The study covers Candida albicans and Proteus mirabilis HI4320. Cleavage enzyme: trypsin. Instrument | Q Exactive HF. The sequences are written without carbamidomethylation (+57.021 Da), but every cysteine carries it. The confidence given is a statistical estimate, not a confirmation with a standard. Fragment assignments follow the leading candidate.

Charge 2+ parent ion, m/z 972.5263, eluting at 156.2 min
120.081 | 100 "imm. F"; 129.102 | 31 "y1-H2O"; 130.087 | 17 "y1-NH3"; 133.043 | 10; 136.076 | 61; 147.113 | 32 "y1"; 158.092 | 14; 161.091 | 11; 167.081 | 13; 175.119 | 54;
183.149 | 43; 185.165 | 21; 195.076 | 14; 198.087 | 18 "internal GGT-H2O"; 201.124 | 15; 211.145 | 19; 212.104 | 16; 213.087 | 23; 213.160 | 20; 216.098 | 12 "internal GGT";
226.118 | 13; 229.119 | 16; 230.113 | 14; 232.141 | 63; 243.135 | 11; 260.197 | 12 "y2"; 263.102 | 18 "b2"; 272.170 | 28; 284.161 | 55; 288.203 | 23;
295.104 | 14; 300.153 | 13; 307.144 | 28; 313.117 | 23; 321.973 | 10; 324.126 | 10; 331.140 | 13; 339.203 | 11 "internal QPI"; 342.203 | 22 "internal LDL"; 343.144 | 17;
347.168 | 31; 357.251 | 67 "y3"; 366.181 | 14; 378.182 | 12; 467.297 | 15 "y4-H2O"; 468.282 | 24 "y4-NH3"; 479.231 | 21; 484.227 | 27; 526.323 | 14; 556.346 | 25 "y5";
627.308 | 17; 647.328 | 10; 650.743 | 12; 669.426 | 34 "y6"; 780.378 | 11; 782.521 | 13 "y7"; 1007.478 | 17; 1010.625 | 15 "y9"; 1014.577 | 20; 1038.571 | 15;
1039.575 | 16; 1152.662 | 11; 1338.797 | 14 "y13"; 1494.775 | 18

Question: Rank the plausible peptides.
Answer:
* FDGGTQGSALDLILAQPIK, probability 99%

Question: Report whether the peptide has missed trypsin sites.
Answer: No.

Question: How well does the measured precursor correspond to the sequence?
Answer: The error is +0.9 ppm relative to the theoretical m/z of 972.5255.

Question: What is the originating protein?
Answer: O-antigen ligase (rfaL, B4F0X5, Proteus mirabilis), residues 273 to 291.

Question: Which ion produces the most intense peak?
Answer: At m/z 120.081 the ion is imm. F, which denotes the immonium ion of phenylalanine.